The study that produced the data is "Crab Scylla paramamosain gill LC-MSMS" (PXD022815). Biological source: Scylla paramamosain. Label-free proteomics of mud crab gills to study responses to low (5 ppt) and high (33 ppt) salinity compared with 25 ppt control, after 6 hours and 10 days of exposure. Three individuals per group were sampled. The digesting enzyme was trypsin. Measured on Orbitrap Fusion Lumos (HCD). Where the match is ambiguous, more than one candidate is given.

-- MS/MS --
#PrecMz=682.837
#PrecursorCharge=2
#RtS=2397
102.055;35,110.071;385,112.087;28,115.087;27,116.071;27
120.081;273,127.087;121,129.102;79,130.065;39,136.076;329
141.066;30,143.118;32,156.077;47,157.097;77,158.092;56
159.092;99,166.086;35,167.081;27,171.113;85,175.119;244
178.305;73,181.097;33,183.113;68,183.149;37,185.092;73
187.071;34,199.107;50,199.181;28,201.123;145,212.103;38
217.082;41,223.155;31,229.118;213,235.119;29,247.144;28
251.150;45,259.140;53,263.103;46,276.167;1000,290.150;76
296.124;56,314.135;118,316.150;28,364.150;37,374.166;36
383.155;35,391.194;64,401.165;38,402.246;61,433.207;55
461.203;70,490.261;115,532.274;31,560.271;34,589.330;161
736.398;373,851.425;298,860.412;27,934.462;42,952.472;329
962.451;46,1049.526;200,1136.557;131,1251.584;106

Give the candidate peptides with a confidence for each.
IDSPTDFVVDTR - very high, 99%

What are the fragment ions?
mz,ion
276.167,y2+
736.398,y6+
952.472,y8+
851.425,y7+
120.081,immonium F
175.119,y1+
229.118,b2+
1049.526,y9+
589.330,y5+
201.123,a2+
1136.557,y10+
314.135,internal PTD
490.261,y4+
1251.584,y11+
171.113,internal PT-CO
157.097,internal SP-CO
185.092,internal SP
461.203,internal PTDF
391.194,y3+
296.124,internal PTD-H2O
158.092,y1-NH3+
259.140,y2-NH3+
199.107,internal PT
263.103,internal DF
934.462,y8-H2O+
217.082,internal TD
401.165,internal DSPT
364.150,internal TDF
374.166,y3-NH3+
560.271,y10-NH3++
181.097,internal PT-H2O
316.150,b3+
247.144,internal FV
112.087,immonium R-NH3
167.081,internal SP-H2O